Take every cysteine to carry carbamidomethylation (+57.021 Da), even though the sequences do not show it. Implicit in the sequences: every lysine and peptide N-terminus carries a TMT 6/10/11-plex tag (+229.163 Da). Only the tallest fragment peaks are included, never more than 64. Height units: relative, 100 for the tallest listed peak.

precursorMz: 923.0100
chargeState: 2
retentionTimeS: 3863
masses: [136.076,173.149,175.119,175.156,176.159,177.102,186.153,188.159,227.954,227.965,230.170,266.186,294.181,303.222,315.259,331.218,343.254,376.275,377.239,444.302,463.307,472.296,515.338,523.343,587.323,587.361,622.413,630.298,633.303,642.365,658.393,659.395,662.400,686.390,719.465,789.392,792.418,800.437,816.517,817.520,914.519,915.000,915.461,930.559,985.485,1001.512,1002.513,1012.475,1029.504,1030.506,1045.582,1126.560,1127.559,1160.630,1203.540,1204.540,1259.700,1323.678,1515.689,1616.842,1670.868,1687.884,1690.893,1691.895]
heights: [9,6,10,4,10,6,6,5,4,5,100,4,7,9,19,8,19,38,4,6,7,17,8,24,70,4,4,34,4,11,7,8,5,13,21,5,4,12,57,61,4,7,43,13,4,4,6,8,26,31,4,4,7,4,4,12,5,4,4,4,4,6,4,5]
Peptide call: IEDVNDNPPVFK (confidence 99%)
Chemical formula: C78[13C]8H135N17[15N]2O25
Calculated mass: 1844.0086 Da
Precursor error: -1.7 ppm
Matched intensity: 63%
Bonds covered: 11 of 11
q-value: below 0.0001
Protein's organism: Drosophila melanogaster
Measured neutral mass: 1844.005 Da
Marked peaks: 230.170 tag ion; 294.181 internal PPV; 315.259 a1; 343.254 b1; 376.275 y1; 444.302 a2; 472.296 b2; 523.343 y2; 587.323 b3; 622.413 y3; 658.393 a4; 686.390 b4; 719.465 y4; 800.437 b5; 816.517 y5; 915.461 b6; 930.559 y6; 1001.512 a7; 1012.475 b7-NH3; 1029.504 b7; 1030.506 b7 isotope; 1045.582 y7; 1126.560 b8

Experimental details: Organism: Drosophila melanogaster. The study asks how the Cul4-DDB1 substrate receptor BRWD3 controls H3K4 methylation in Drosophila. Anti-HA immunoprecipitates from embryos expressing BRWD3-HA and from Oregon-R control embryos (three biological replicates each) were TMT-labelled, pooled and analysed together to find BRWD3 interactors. Sample details: material: embryos; time: 18-24 h after egg laying; extract: anti-HA immunoprecipitation; mixed conditions: BRWD3-HA IP and Oregon-R control IP, 3 replicates each. The proteins had been digested by trypsin. Spectra were recorded on Orbitrap Fusion using HCD fragmentation.